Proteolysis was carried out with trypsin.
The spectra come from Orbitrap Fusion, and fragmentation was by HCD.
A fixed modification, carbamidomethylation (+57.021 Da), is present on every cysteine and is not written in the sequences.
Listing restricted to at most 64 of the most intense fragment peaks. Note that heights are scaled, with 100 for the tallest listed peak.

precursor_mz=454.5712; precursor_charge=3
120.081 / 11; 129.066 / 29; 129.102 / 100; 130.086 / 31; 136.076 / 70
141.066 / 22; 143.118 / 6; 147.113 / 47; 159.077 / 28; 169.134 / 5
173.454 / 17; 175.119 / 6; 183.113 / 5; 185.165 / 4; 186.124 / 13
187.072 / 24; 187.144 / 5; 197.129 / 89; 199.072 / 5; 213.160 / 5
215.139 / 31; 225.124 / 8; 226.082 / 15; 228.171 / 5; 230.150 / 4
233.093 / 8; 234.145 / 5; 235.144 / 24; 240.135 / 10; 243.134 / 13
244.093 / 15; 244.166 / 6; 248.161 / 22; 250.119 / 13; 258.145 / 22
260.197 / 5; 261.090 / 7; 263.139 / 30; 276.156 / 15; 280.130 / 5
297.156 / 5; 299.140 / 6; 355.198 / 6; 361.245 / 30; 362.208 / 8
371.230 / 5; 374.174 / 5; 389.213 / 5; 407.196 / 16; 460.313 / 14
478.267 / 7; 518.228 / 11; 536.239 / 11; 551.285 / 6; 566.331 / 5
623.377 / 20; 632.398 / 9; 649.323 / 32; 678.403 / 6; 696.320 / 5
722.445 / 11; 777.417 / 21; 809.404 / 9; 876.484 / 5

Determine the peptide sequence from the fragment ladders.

The precursor is at m/z 454.5712, its charge is 3+, and its neutral mass is 1360.692 Da.

For the y series, read from the C-terminus and start from water plus a proton (19.018):
y1 147.113: +128.095 = K
y2 276.156: +129.043 = E
y3 407.196: +131.040 = M
y4 536.239: +129.043 = E
y5 649.323: +113.084 = L/I
y6 777.417: +128.094 = K
y7 876.484: +99.067 = V
From the end of the y ladder to the whole peptide (MH+): 485.22 = an open gap

These steps get as far as <485.22>VKLEMEK, leaving the gaps open. Leu and Ile weigh the same, so both are written L.

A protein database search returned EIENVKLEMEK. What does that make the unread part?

EIEN accounts for the 485.22 gap (calc. 485.212).
The peptide's calculated mass is 1360.691 Da.

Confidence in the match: 99%
Peak assignments:
129.102: y1-H2O
130.086: y1-NH3
147.113: y1
215.139: a2
225.124: b2-H2O
243.134: b2
258.145: y2-H2O
276.156: y2
371.230: internal-KLE
374.174: internal-LEM
389.213: y6^2
407.196: y3
518.228: y4-H2O
536.239: y4
551.285: y9-H2O^2
649.323: y5
777.417: y6
876.484: y7